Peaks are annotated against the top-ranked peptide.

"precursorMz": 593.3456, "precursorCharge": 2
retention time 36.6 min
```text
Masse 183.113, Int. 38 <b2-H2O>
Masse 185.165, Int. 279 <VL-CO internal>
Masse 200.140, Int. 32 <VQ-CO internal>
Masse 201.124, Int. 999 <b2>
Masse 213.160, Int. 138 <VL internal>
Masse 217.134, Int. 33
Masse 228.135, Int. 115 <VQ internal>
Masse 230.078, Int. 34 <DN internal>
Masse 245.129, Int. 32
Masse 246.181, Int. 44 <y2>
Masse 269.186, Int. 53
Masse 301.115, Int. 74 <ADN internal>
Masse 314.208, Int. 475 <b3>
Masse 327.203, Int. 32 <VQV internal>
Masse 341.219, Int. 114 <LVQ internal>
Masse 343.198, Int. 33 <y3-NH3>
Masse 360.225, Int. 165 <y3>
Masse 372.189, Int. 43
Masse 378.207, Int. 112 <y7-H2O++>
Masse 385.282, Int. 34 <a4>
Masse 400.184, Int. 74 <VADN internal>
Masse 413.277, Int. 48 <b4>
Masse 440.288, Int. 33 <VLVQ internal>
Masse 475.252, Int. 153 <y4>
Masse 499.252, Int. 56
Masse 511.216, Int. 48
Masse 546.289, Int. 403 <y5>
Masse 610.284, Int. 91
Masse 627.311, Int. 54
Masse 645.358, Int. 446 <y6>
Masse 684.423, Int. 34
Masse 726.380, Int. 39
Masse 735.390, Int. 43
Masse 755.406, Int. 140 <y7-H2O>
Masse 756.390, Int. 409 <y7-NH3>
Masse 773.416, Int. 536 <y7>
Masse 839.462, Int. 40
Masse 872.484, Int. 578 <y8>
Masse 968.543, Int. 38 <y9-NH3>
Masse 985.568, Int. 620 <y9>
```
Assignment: TVLVQVADNVK
Assignment confidence: 0.99
Elemental formula: C52H92N14O17
Bonds covered: 8 of 10
Source protein: Sec translocon accessory complex subunit YajC (CT0065, Q8KGA3)
Residues: 83-93
Observed mass: 1184.677 Da

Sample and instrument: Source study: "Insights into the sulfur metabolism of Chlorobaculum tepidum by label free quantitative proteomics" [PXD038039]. Sampled organism(s): Chlorobaculum tepidum TLS. Sample details: material: extracellular sulfur globules; time: 40 hours post incubation. Digested with trypsin. The experiment used HCD for fragmentation.